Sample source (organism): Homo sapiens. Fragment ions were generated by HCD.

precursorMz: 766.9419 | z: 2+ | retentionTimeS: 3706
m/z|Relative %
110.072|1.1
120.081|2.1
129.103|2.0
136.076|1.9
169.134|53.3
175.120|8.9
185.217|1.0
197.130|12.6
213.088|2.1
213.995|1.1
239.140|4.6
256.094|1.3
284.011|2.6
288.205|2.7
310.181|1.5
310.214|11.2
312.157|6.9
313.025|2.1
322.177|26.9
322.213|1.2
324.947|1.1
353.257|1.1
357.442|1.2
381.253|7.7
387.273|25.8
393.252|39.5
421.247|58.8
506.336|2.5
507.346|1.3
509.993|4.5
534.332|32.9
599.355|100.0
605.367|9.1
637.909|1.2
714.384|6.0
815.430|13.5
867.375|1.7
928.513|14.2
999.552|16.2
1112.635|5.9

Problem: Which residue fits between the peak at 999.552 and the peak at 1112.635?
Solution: A residue mass of 113.084, that of leucine or isoleucine (L/I), matches the observed gap of 113.083.

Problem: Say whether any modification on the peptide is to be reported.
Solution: Yes. Modification(s): cyclisation to pyroglutamate on the N-terminus.

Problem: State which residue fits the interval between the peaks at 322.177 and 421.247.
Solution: The gap amounts to 99.070; the matching residue is valine (V) at residue mass 99.068.

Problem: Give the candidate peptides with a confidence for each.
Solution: (pyro)-QLPVLAITDPDVIR, probability 99%

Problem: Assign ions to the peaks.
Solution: 175.120 y1; 197.130 a2; 213.088 internal DP; 288.205 y2; 310.214 internal LPV; 312.157 internal PDV; 322.177 b3; 381.253 internal PVLA; 387.273 y3; 393.252 a4; 421.247 b4; 506.336 a5; 534.332 b5; 599.355 y5; 605.367 b6; 714.384 y6; 815.430 y7; 928.513 y8; 999.552 y9; 1112.635 y10

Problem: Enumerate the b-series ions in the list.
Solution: b3, b4, b5 and b6.

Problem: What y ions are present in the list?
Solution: y1, y2, y3, y5, y6, y7, y8, y9 and y10.

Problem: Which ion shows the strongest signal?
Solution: The peak at m/z 599.355 is assigned to y5, which represents the last 5 residues (PDVIR), charge 1+.